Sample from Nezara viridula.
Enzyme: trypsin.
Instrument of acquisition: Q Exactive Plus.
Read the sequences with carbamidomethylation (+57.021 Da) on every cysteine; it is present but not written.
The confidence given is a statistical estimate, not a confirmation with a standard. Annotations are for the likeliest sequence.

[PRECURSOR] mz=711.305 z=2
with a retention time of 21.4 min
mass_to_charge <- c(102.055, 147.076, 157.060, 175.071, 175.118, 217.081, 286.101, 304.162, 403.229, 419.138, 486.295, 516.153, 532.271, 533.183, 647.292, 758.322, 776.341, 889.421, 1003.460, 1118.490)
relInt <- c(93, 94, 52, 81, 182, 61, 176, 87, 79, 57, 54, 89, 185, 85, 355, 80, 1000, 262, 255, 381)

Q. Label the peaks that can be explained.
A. {"imm(E)": 102.055, "a2": 147.076, "b2-H2O": 157.060, "b2": 175.071, "y1": 175.118, "int SE": 217.081, "b3-H2O": 286.101, "y2": 304.162, "y3": 403.229, "b4": 419.138, "b5-NH3": 516.153, "y4": 532.271, "b5": 533.183, "y5": 647.292, "y6-H2O": 758.322, "y6": 776.341, "y7": 889.421, "y8": 1003.460, "y9": 1118.490}

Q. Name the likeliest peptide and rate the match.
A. SSEDNIEDEVER
Conf.: 0.99

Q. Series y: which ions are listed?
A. y1, y2, y3, y4, y5, y6, y7, y8 and y9.

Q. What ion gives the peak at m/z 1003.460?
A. The peak at m/z 1003.460 comes from y8, that is, the last 8 residues (NIEDEVER), charge 1+.

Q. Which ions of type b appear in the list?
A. b2, b4 and b5.

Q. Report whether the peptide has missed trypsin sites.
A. Zero.